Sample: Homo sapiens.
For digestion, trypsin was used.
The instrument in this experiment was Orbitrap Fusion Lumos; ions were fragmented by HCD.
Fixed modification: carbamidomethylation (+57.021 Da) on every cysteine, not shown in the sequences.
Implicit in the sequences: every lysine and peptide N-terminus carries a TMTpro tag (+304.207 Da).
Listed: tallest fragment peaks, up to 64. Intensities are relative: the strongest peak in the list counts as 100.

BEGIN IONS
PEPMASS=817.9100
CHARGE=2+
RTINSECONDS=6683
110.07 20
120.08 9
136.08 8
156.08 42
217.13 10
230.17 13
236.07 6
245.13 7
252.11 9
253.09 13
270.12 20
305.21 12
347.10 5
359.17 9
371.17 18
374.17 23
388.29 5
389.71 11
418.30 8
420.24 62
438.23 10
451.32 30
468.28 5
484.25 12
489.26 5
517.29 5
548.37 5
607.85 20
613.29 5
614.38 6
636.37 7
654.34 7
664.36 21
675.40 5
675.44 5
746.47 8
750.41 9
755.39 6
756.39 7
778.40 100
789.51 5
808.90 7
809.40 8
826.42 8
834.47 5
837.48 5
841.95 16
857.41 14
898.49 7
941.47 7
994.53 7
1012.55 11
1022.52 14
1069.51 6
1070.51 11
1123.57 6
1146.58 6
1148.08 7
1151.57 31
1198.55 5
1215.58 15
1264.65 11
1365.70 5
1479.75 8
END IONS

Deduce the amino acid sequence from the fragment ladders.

At charge 2+, a precursor m/z of 817.9100 gives a neutral mass of 1633.805 Da.

y series read C-terminus first; origin at water plus a proton (19.018):
y1 156.08: +137.06 = H
y2 270.12: +114.04 = N
y3 371.17: +101.05 = T
y4 484.25: +113.08 = L/I
y5 613.29: +129.04 = E
y7 857.41: +244.12 = perhaps F + P, or L/I + M (order unknown)
y ion 1215.58: +358.17 = a stretch of undetermined residues
Interval from the last y ion to the full peptide (MH+): 419.23 = D with the terminal +304.21

b ladder, starting at 1.007 for a proton, read from the N-terminus:
b1 420.24: +419.23 = D with the terminal +304.21
b2 517.29: +97.05 = P
b3 664.36: +147.07 = F
b4 778.40: +114.04 = N
b6 1022.52: +244.12 = perhaps F + P, or L/I + M (order unknown)
b7 1151.57: +129.05 = E
b8 1264.65: +113.08 = L/I
b9 1365.70: +101.05 = T
b10 1479.75: +114.05 = N
What is left from the last b ion to MH+ less water: 137.05 = H

These singly charged ions give only part of the sequence: DPFN(244.12 Da)ELTNH. Leu and Ile weigh the same, so both are written L.

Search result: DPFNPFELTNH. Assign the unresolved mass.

244.12 = PF (calculated 244.121)
Total: 1633.806 Da calculated, 1633.805 Da from the precursor.

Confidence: 0.99
Fragment annotation: 110.07 H immonium, 120.08 F immonium, 156.08 y1+, 217.13 internal PF-CO, 245.13 internal PF, 252.11 y2-H2O+, 253.09 y2-NH3+, 270.12 y2+, 305.21 intact tag, 359.17 internal PFN, 371.17 y3+, 374.17 internal PFE, 420.24 b1+, 484.25 y4+, 517.29 b2+, 613.29 y5+, 636.37 a3+, 664.36 b3+, 750.41 a4+, 778.40 b4+, 808.90 precursor-H2O++, 809.40 precursor-NH3++, 857.41 y7+, 994.53 a6+, 1022.52 b6+, 1123.57 a7+, 1151.57 b7+, 1198.55 y10-NH3+, 1215.58 y10+, 1264.65 b8+, 1365.70 b9+, 1479.75 b10+